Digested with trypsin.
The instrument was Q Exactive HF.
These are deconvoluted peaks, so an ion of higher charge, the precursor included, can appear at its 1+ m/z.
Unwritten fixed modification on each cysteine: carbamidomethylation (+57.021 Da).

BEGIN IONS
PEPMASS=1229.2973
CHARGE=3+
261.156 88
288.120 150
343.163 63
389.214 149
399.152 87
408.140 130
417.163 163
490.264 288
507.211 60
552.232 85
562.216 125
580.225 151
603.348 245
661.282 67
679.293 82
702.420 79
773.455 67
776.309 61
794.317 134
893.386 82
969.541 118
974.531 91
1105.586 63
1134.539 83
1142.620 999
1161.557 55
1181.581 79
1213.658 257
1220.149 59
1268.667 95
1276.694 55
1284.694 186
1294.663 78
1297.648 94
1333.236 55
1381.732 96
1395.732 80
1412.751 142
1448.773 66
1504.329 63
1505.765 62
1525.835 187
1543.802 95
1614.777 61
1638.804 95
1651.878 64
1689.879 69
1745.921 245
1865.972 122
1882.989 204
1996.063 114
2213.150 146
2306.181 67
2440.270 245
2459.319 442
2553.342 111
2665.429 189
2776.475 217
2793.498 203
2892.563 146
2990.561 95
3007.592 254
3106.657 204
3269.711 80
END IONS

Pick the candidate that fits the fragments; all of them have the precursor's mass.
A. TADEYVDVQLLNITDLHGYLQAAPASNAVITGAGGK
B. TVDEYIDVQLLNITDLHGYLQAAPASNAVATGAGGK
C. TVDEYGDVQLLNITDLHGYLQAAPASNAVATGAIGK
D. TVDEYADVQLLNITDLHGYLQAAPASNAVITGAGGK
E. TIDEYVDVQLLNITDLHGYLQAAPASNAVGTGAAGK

Answer: A, TADEYVDVQLLNITDLHGYLQAAPASNAVITGAGGK. Matched ions (b and y): 30 for A, 3 for B, 0 for C, 26 for D and 0 for E.

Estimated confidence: 0.99
Fragment assignments: 261.156 y3; 288.120 b3; 343.163 internal-DVQ; 389.214 y5; 399.152 b4-H2O; 408.140 internal-DEY; 417.163 b4; 490.264 y6; 507.211 internal-DEYV; 552.232 a5; 562.216 b5-H2O; 580.225 b5; 603.348 y7; 661.282 b6-H2O; 679.293 b6; 702.420 y8; 773.455 y9; 776.309 b7-H2O; 794.317 b7; 893.386 b8; 974.531 y11; 1134.539 b10; 1142.620 y13; 1213.658 y14; 1220.149 y25++; 1284.694 y15; 1333.236 y27++; 1395.732 y16-NH3; 1412.751 y16; 1525.835 y17; 1745.921 y19; 1865.972 y20-NH3; 1882.989 y20; 1996.063 y21; 2665.429 y27; 2776.475 y28-NH3; 2793.498 y28; 2892.563 y29; 2990.561 y30-NH3; 3007.592 y30; 3106.657 y31; 3269.711 y32